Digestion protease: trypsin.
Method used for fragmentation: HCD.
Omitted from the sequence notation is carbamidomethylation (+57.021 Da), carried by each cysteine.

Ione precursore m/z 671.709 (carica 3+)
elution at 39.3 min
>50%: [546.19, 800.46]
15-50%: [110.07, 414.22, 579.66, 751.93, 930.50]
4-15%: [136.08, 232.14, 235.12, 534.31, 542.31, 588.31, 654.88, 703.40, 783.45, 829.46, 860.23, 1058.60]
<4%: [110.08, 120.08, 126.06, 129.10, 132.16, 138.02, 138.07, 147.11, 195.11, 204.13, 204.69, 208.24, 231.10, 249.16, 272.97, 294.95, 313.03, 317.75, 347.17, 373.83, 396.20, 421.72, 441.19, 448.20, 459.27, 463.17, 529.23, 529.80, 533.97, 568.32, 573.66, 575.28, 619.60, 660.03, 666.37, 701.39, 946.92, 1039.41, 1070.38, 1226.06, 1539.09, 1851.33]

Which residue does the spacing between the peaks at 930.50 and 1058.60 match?
Gap: 128.10 | Match: lysine (K) | Residue mass: 128.09

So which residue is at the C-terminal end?
It is arginine (R).

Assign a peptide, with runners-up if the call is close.
1) YLHPPPHLKTQLEINGR (99%)

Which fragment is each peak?
y2 (232.14), y4 (459.27), y5 (588.31), y6 (701.39), y7 (829.46), y8 (930.50), y9 (1058.60), y9 2+ (529.80), y11 2+ (654.88), y12 2+ (703.40), y13 2+ (751.93), y14 2+ (800.46), y14 3+ (533.97), y15 3+ (579.66), b3 (414.22), b7 2+ (421.72), b9 2+ (542.31), b3-H2O (396.20), a2 (249.16), internal PP (195.11), internal HP (235.12), imm. H (110.07), imm. Y (136.08)